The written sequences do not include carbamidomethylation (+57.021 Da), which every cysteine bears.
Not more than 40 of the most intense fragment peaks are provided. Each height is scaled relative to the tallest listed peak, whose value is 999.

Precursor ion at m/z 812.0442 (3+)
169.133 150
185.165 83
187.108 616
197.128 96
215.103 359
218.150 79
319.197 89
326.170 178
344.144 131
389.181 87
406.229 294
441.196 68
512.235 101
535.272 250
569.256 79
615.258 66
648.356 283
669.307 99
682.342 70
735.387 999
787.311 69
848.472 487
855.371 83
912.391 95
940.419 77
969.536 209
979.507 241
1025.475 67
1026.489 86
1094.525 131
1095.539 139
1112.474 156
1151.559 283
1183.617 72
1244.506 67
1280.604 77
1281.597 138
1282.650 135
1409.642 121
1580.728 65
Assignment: DVEPVEGEGLEEGDMLSLESTAK
Match probability: 0.99
Next best: none
Formula: C101H164N24O43S
Bond coverage: 17 of 22
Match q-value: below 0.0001
Species: Sordaria macrospora
Labelled peaks: y7 at 735.387; a2 at 187.108; y8 at 848.472; b2 at 215.103; y4 at 406.229; y6 at 648.356; y11 at 1151.559; y5 at 535.272; y9 at 979.507; int VEP at 326.170; int PV-CO at 169.133; b3 at 344.144; y13 at 1409.642; int PVEGE at 512.235; b6 at 669.307; int PV at 197.128; b9 at 912.391; y3 at 319.197; b8 at 855.371; int PVEGEG at 569.256; y2 at 218.150; y12 at 1280.604; b4 at 441.196; b10 at 1025.475

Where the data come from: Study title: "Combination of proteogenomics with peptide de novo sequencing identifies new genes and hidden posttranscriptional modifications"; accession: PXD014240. The sample analysed here came from Sordaria macrospora. The sample: strain: R19027 (wild type); genotype: wild type; genome: PRJNA391581; material: mycelium; time: 7 days; medium: BMM liquid medium; method: trypsin digestion, pH 8. The peptides come from proteins digested with trypsin.